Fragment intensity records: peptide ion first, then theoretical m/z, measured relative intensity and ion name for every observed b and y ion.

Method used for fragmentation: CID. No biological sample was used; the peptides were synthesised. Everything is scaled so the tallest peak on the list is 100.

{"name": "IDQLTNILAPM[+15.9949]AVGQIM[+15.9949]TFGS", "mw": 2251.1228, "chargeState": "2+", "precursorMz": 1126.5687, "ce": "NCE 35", "peak_list": [[357.177,1,"b3"],[411.187,1,"y4"],[470.261,1,"b4"],[558.223,1,"y5"],[571.309,1,"b5"],[671.307,2,"y6"],[685.352,2,"b6"],[798.436,7,"b7"],[799.365,4,"y7"],[856.387,11,"y8"],[911.520,20,"b8"],[955.455,3,"y9"],[982.557,68,"b9"],[1026.492,2,"y10"],[1079.609,1,"b10"],[1173.528,1,"y11"],[1226.645,2,"b11"],[1270.581,100,"y12"],[1297.682,1,"b12"],[1341.618,39,"y13"],[1396.750,16,"b13"],[1453.772,1,"b14"],[1454.702,11,"y14"],[1567.786,3,"y15"],[1581.830,1,"b15"],[1681.829,1,"y16"],[1694.915,1,"b16"],[1782.876,1,"y17"],[1841.950,1,"b17"],[1895.961,1,"y18"]]}

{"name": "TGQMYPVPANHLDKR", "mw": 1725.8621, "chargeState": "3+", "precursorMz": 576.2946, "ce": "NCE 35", "peak_list": [[175.119,1,"y1"],[266.166,1,"y4++"],[287.135,12,"b3"],[303.214,19,"y2"],[391.717,1,"y6++"],[418.175,9,"b4"],[418.241,9,"y3"],[427.236,1,"y7++"],[475.762,60,"y8++"],[525.296,2,"y9++"],[531.325,3,"y4"],[573.823,1,"y10++"],[581.239,2,"b5"],[598.779,1,"b11++"],[655.354,87,"y11++"],[668.384,1,"y5"],[678.292,2,"b6"],[712.835,10,"b13++"],[720.874,100,"y12++"],[776.882,9,"b14++"],[777.360,4,"b7"],[782.427,1,"y6"],[784.904,11,"y13++"],[813.414,5,"y14++"],[853.464,1,"y7"],[874.413,1,"b8"],[945.450,1,"b9"],[950.517,8,"y8"],[1049.585,1,"y9"],[1059.493,1,"b10"],[1146.638,1,"y10"],[1309.636,1,"b12"],[1309.701,1,"y11"]]}

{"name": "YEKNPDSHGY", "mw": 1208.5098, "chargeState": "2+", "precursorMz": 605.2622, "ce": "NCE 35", "peak_list": [[182.081,1,"y1"],[239.103,5,"y2"],[293.113,18,"b2"],[338.140,1,"y6++"],[374.169,1,"b6++"],[376.162,8,"y3"],[395.162,1,"y7++"],[421.208,11,"b3"],[459.209,84,"y8++"],[463.194,40,"y4"],[486.215,29,"b8++"],[514.725,35,"b9++"],[523.731,18,"y9++"],[535.251,76,"b4"],[578.221,9,"y5"],[632.304,1,"b5"],[675.273,100,"y6"],[747.331,39,"b6"],[789.316,78,"y7"],[834.363,6,"b7"],[917.411,46,"y8"],[971.422,6,"b8"],[1028.443,1,"b9"],[1046.454,1,"y9"]]}

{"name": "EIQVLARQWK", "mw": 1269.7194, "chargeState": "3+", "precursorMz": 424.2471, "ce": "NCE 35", "peak_list": [[147.113,1,"y1"],[167.100,1,"y2++"],[231.129,1,"y3++"],[243.134,1,"b2"],[309.180,6,"y4++"],[333.192,1,"y2"],[344.698,42,"y5++"],[371.193,1,"b3"],[401.240,96,"y6++"],[405.745,1,"b7++"],[450.774,100,"y7++"],[461.251,1,"y3"],[469.775,1,"b8++"],[470.261,1,"b4"],[514.804,40,"y8++"],[562.814,1,"b9++"],[571.346,2,"y9++"],[583.345,1,"b5"],[617.352,1,"y4"],[654.382,1,"b6"]]}

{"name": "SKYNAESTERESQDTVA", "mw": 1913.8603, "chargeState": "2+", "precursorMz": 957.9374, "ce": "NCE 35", "peak_list": [[290.171,1,"y3"],[379.198,1,"b3"],[405.198,1,"y4"],[441.204,1,"b8++"],[453.220,1,"y8++"],[493.241,1,"b4"],[533.257,1,"y5"],[564.278,2,"b5"],[568.265,1,"y10++"],[611.781,1,"y11++"],[620.289,1,"y6"],[648.297,1,"b11++"],[676.302,2,"y12++"],[691.813,1,"b12++"],[693.320,4,"b6"],[749.331,1,"y7"],[755.842,4,"b13++"],[768.842,1,"y14++"],[780.352,2,"b7"],[813.356,35,"b14++"],[850.374,1,"y15++"],[863.879,26,"b15++"],[881.400,3,"b8"],[905.432,9,"y8"],[913.414,100,"b16++"],[1010.443,3,"b9"],[1034.475,3,"y9"],[1135.523,3,"y10"],[1166.544,3,"b10"],[1222.555,11,"y11"],[1295.586,6,"b11"],[1351.597,5,"y12"],[1382.618,3,"b12"],[1422.634,3,"y13"],[1510.677,2,"b13"],[1536.677,4,"y14"],[1625.704,1,"b14"],[1699.741,4,"y15"],[1726.751,1,"b15"]]}

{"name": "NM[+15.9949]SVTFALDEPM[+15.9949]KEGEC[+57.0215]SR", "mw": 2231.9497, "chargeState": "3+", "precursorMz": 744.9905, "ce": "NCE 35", "peak_list": [[262.086,10,"b2"],[262.151,10,"y2"],[276.116,1,"y4++"],[349.118,2,"b3"],[369.148,2,"y6++"],[422.182,2,"y3"],[433.195,2,"y7++"],[448.186,4,"b4"],[549.234,4,"b5"],[551.224,4,"y4"],[555.239,16,"y9++"],[608.246,5,"y5"],[619.761,12,"y10++"],[677.274,24,"y11++"],[696.302,13,"b6"],[733.816,47,"y12++"],[737.288,23,"y6"],[748.842,1,"b13++"],[769.335,20,"y13++"],[813.363,5,"b14++"],[841.874,58,"b15++"],[842.869,25,"y14++"],[865.383,3,"y7"],[880.423,2,"b8"],[893.393,100,"y15++"],[942.927,38,"y16++"],[995.450,8,"b9"],[1012.419,1,"y8"],[1029.926,5,"b18++"],[1059.961,1,"y18++"],[1109.471,1,"y9"],[1124.493,1,"b10"],[1238.514,1,"y10"],[1353.541,1,"y11"],[1368.581,1,"b12"],[1496.676,1,"b13"],[1682.740,1,"b15"]]}

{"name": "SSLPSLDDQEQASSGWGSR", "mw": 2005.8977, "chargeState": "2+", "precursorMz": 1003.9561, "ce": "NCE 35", "peak_list": [[288.155,1,"b3"],[319.172,4,"y3"],[385.208,1,"b4"],[468.220,1,"y9++"],[472.240,1,"b5"],[505.252,2,"y4"],[562.273,6,"y5"],[585.324,1,"b6"],[649.305,10,"y6"],[654.284,1,"y12++"],[700.351,2,"b7"],[711.798,1,"y13++"],[736.337,18,"y7"],[768.340,1,"y14++"],[807.374,12,"y8"],[811.856,1,"y15++"],[815.378,2,"b8"],[860.382,100,"y16++"],[916.924,22,"y17++"],[935.433,9,"y9"],[943.437,2,"b9"],[960.440,1,"y18++"],[1064.476,6,"y10"],[1072.479,4,"b10"],[1192.534,6,"y11"],[1200.538,3,"b11"],[1271.575,5,"b12"],[1307.561,7,"y12"],[1358.607,3,"b13"],[1422.588,9,"y13"],[1445.639,2,"b14"],[1502.661,1,"b15"],[1535.672,2,"y14"],[1622.704,1,"y15"],[1688.740,4,"b16"],[1719.757,3,"y16"],[1745.761,1,"b17"],[1832.793,1,"b18"],[1832.841,1,"y17"]]}

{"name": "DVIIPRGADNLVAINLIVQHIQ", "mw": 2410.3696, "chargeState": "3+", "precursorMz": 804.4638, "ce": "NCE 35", "peak_list": [[260.160,3,"y2"],[263.143,1,"y4++"],[328.187,2,"b3"],[347.716,1,"b6++"],[369.219,1,"y6++"],[376.227,1,"b7++"],[397.219,5,"y3"],[441.271,1,"b4"],[469.259,1,"b9++"],[482.782,1,"y8++"],[525.278,5,"y4"],[526.280,2,"b10++"],[538.324,2,"b5"],[539.324,2,"y9++"],[582.822,3,"b11++"],[624.346,16,"y5"],[624.377,16,"y11++"],[632.356,6,"b12++"],[667.875,7,"b13++"],[694.425,5,"b6"],[724.417,10,"b14++"],[737.430,19,"y6"],[751.446,4,"b7"],[781.438,7,"b15++"],[795.454,17,"y14++"],[822.483,2,"b8"],[830.973,2,"y15++"],[837.981,27,"b16++"],[850.515,4,"y7"],[859.483,2,"y16++"],[894.523,25,"b17++"],[937.510,3,"b9"],[937.534,3,"y17++"],[944.057,12,"b18++"],[964.557,7,"y8"],[986.060,3,"y18++"],[1008.086,14,"b19++"],[1042.602,2,"y19++"],[1051.553,2,"b10"],[1076.615,34,"b20++"],[1077.641,13,"y9"],[1099.144,2,"y20++"],[1133.157,100,"b21++"],[1148.679,3,"y10"],[1164.637,2,"b11"],[1247.747,1,"y11"],[1263.706,2,"b12"],[1334.743,2,"b13"],[1360.831,1,"y12"],[1447.827,1,"b14"],[1474.874,1,"y13"],[1561.870,1,"b15"],[1660.938,1,"y15"],[1674.954,1,"b16"],[1887.106,1,"b18"]]}

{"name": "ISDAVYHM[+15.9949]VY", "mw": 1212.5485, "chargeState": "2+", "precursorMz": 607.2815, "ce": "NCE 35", "peak_list": [[182.081,12,"y1"],[201.123,6,"b2"],[281.150,3,"y2"],[316.150,8,"b3"],[364.657,1,"y5++"],[387.187,13,"b4"],[393.693,1,"b7++"],[414.191,1,"y6++"],[428.185,7,"y3"],[467.210,26,"b8++"],[486.256,27,"b5"],[516.745,100,"b9++"],[550.740,4,"y9++"],[565.244,30,"y4"],[649.319,8,"b6"],[728.307,78,"y5"],[786.378,8,"b7"],[827.376,30,"y6"],[898.413,11,"y7"],[933.413,18,"b8"],[1013.440,31,"y8"],[1032.482,74,"b9"],[1100.472,12,"y9"]]}

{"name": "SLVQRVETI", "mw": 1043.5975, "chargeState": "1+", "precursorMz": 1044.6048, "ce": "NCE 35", "peak_list": [[300.192,1,"b3"],[362.192,1,"y3"],[428.250,2,"b4"],[461.261,1,"y4"],[584.352,34,"b5"],[617.362,6,"y5"],[683.420,11,"b6"],[745.420,4,"y6"],[812.462,100,"b7"],[844.489,4,"y7"],[913.510,20,"b8"],[957.573,2,"y8"]]}

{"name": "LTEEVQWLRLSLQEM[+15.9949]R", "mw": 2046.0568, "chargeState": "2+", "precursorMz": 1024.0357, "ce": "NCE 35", "peak_list": [[322.154,12,"y2"],[344.182,1,"b3"],[451.197,2,"y3"],[473.224,6,"b4"],[572.293,5,"b5"],[578.311,1,"b9++"],[579.255,4,"y4"],[581.324,2,"y9++"],[634.854,1,"b10++"],[674.364,6,"y10++"],[678.370,3,"b11++"],[692.340,7,"y5"],[700.351,6,"b6"],[734.912,4,"b12++"],[738.393,6,"y11++"],[779.372,25,"y6"],[787.927,60,"y12++"],[798.941,4,"b13++"],[852.448,72,"y13++"],[863.462,6,"b14++"],[886.430,8,"b7"],[892.456,17,"y7"],[916.970,6,"y14++"],[936.980,8,"b15++"],[967.494,27,"y15++"],[999.515,12,"b8"],[1048.557,6,"y8"],[1155.616,22,"b9"],[1268.700,19,"b10"],[1355.732,18,"b11"],[1468.816,21,"b12"],[1475.779,1,"y11"],[1574.847,1,"y12"],[1596.874,14,"b13"],[1703.890,1,"y13"],[1725.917,100,"b14"],[1872.952,11,"b15"]]}

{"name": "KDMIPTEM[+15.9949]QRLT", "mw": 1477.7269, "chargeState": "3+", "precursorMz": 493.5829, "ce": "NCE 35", "peak_list": [[195.129,1,"y3++"],[233.150,1,"y2"],[244.129,6,"b2"],[259.158,1,"y4++"],[293.157,1,"b5++"],[332.676,4,"y5++"],[343.681,1,"b6++"],[375.170,3,"b3"],[389.251,3,"y3"],[397.197,2,"y6++"],[408.202,2,"b7++"],[481.720,100,"b8++"],[488.254,11,"b4"],[496.247,1,"y8++"],[517.309,6,"y4"],[585.307,3,"b5"],[618.310,7,"y10++"],[623.800,7,"b10++"],[664.345,7,"y5"],[675.823,7,"y11++"],[680.342,36,"b11++"],[686.354,1,"b6"],[793.387,1,"y6"],[815.397,2,"b7"],[894.435,1,"y7"],[962.432,1,"b8"]]}

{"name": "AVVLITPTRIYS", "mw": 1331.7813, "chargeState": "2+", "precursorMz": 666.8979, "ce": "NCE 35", "peak_list": [[269.113,16,"y2"],[270.181,12,"b3"],[382.197,3,"y3"],[383.265,28,"b4"],[419.227,1,"y7++"],[475.769,1,"y8++"],[476.303,13,"b9++"],[496.349,43,"b5"],[532.845,15,"b10++"],[538.298,3,"y4"],[581.845,13,"y10++"],[597.397,46,"b6"],[614.377,61,"b11++"],[631.379,3,"y11++"],[639.346,10,"y5"],[694.450,1,"b7"],[736.399,80,"y6"],[795.497,2,"b8"],[837.446,100,"y7"],[950.531,30,"y8"],[951.599,22,"b9"],[1063.615,11,"y9"],[1064.683,71,"b10"],[1162.683,3,"y10"],[1227.746,1,"b11"]]}